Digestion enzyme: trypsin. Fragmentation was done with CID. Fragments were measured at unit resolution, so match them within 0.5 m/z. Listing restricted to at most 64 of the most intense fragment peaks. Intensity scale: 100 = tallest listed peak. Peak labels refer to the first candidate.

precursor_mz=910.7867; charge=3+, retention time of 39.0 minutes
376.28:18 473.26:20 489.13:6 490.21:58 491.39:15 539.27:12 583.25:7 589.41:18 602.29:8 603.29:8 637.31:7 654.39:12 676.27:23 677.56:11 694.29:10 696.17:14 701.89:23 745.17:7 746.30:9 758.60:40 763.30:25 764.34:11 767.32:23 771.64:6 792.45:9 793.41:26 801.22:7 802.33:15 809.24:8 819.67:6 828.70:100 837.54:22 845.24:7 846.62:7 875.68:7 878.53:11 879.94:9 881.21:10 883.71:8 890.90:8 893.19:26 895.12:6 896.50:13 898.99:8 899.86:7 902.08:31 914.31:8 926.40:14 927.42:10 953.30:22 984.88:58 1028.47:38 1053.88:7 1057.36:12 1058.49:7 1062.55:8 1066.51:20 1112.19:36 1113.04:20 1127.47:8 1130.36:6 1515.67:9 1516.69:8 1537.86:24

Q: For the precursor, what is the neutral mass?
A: It comes to 2729.338 Da, via (m/z − 1.00728) × 3.

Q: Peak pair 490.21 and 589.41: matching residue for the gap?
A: A difference of 99.20 is observed; it matches valine (V), residue mass 99.07.

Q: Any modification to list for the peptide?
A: Yes, record a TMT 6/10/11-plex tag on the N-terminus and a TMT 6/10/11-plex tag on K20.

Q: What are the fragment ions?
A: y1 (376.28) | y2-NH3 (473.26) | y2 (490.21) | y2+i (491.39) | y3 (589.41) | b3 (603.29) | b9^2 (637.31) | y4 (676.27) | b10^2 (701.89) | y5-NH3 (746.30) | b11^2 (758.60) | y5 (763.30) | y5+i (764.34) | b5 (801.22) | b12^2 (802.33) | b13-H2O^2 (828.70) | b13^2 (837.54) | b6-H2O (896.50) | b6 (914.31) | y6 (926.40) | y6+i (927.42) | b15^2 (984.88) | y7 (1057.36) | y7+i (1058.49) | b17-H2O^2 (1062.55) | b18-H2O^2 (1112.19) | b11 (1515.67) | b11+i (1516.69)

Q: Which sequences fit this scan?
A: {"[TMT6plex]-EEDPTLTEEEISAMYSSVNK[TMT6plex]": 0.99}

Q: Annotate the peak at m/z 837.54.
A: At m/z 837.54: b13^2, corresponding to the first 13 residues (EEDPTLTEEEISA), charge 2+.

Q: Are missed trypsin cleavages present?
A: Missed sites: 0.

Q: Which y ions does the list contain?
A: y1, y2, y3, y4, y5, y6 and y7.